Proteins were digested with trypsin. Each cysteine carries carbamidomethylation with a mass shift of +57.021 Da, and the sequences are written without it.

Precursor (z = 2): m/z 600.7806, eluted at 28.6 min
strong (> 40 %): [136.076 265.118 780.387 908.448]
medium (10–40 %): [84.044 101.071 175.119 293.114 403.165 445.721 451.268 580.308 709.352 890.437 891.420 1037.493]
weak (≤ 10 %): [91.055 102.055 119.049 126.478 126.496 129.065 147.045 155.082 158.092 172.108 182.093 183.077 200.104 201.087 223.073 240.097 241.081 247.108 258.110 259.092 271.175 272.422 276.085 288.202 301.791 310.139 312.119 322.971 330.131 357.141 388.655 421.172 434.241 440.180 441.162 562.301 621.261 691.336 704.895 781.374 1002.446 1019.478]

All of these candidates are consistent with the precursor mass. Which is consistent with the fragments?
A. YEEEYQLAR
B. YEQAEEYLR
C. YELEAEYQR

B, namely YEQAEEYLR.

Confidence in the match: 0.99
Annotation: 84.044 Imm-E-H2O, 101.071 Imm-Q, 102.055 Imm-E, 136.076 Imm-Y, 158.092 y1-NH3, 172.108 internal QA-CO, 175.119 y1, 183.077 internal AE-H2O, 200.104 internal QA, 201.087 internal AE, 240.097 internal EQ-H2O, 241.081 internal EE-H2O, 258.110 internal EQ, 259.092 internal EE, 265.118 a2, 271.175 y2-NH3, 288.202 y2, 293.114 b2, 312.119 internal AEE-H2O, 330.131 internal AEE, 403.165 b3-H2O, 421.172 b3, 434.241 y3-NH3, 445.721 y7-H2O^2+, 451.268 y3, 562.301 y4-H2O, 580.308 y4, 621.261 b5, 691.336 y5-H2O, 709.352 y5, 780.387 y6, 890.437 y7-H2O, 891.420 y7-NH3, 908.448 y7, 1019.478 y8-H2O, 1037.493 y8